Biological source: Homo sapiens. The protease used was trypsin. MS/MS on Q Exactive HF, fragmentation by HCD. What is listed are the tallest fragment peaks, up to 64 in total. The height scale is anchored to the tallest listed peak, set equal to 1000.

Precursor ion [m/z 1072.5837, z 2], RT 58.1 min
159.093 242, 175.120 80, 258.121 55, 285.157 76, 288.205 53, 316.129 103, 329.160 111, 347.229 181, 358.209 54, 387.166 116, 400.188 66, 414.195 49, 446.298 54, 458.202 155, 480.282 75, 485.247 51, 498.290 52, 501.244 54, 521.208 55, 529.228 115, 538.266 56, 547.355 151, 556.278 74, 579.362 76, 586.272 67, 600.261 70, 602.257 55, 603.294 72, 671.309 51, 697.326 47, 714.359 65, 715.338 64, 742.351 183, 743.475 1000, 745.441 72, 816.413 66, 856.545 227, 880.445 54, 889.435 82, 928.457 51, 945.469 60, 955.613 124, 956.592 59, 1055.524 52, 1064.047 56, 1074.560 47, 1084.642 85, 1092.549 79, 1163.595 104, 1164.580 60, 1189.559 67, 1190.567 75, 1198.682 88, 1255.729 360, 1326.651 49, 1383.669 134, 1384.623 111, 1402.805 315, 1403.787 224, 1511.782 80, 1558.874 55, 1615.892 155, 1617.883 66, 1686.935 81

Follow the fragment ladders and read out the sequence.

The precursor appears at m/z 1072.5837 with charge 2+; its neutral mass is 2143.153 Da.

The y ladder begins at 19.018 (water plus a proton) and is read from the C-terminus:
y? 347.229: +328.211 = a stretch of undetermined residues
y? 446.298: +99.069 = V
y? 547.355: +101.057 = T
y? 743.475: +196.120 = possibly P + V
y? 856.545: +113.070 = L/I
y? 955.613: +99.068 = V
y? 1084.642: +129.029 = E
y? 1198.682: +114.040 = N
y? 1558.874: +360.192 = a stretch of undetermined residues
y? 1615.892: +57.018 = G
y? 1686.935: +71.043 = A
Subtract the last y ion from the whole peptide (MH+): 457.23 = a stretch of undetermined residues

The b ions, taken from the N-terminus, build up from a proton (1.007):
b? 329.160: +328.153 = a stretch of undetermined residues
b? 458.202: +129.042 = E
b? 586.272: +128.070 = possibly Q, or A + G
b? 742.351: +156.079 = possibly G + V
b? 889.435: +147.084 = F

Between the cleavages of b 889.435 and y 1198.682, by the precursor mass: 57.05 = G

These singly charged ions give only part of the sequence: [328.153]EAG[156.079]FGNEVL[196.120]TV[328.211]. L = Leu or Ile.

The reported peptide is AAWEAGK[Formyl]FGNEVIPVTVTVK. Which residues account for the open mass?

AAW accounts for the 328.153 gap (calc. 328.154).
K[Formyl] accounts for the 156.079 gap (calc. 156.090).
PV accounts for the 196.120 gap (calc. 196.121).
TVK accounts for the 328.211 gap (calc. 328.211).
Whole peptide: calculated 2143.131 Da, measured 2143.153.

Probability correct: 0.90
Fragment annotation: 159.093 is immonium W | 285.157 is internal AGK[Formyl] | 316.129 is internal WE | 329.160 is b3 | 347.229 is y3 | 387.166 is internal AWE | 414.195 is internal EAGK[Formyl] | 446.298 is y4 | 458.202 is b4 | 498.290 is internal PVTVT | 547.355 is y5 | 586.272 is b6 | 714.359 is a7 | 742.351 is b7 | 743.475 is y7 | 856.545 is y8 | 889.435 is b8 | 955.613 is y9 | 1064.047 is parent-NH3++ | 1084.642 is y10 | 1198.682 is y11 | 1255.729 is y12 | 1383.669 is b13-H2O | 1402.805 is y13 | 1558.874 is y14 | 1615.892 is y15 | 1686.935 is y16